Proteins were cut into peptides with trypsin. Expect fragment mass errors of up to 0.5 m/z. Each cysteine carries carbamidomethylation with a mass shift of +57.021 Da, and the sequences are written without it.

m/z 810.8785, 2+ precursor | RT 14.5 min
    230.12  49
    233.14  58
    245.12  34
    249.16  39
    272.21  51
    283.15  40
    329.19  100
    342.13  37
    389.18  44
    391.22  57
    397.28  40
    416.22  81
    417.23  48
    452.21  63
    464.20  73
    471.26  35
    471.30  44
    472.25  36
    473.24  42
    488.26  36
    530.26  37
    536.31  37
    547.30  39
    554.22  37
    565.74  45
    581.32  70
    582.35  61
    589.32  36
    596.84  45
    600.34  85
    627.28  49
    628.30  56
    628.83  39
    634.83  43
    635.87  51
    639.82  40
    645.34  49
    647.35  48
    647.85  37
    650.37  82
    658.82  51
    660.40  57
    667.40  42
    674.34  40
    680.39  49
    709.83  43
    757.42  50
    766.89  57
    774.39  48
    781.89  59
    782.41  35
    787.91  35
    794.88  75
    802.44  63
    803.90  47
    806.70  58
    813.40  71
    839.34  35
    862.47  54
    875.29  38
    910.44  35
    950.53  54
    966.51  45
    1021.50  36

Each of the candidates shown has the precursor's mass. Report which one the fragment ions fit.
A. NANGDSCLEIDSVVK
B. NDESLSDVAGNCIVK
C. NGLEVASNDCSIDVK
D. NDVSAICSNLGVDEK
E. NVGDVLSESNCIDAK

NDVSAICSNLGVDEK, listed as D. A count of matched b and y ions gives 4 for A, 2 for B, 1 for C, 9 for D and 0 for E.

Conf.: 99%
Annotated peaks: b2 (230.12) | b3 (329.19) | y3 (391.22) | b4 (416.22) | y5 (547.30) | b6 (600.34) | y6 (660.40) | y7 (774.39) | y9 (1021.50)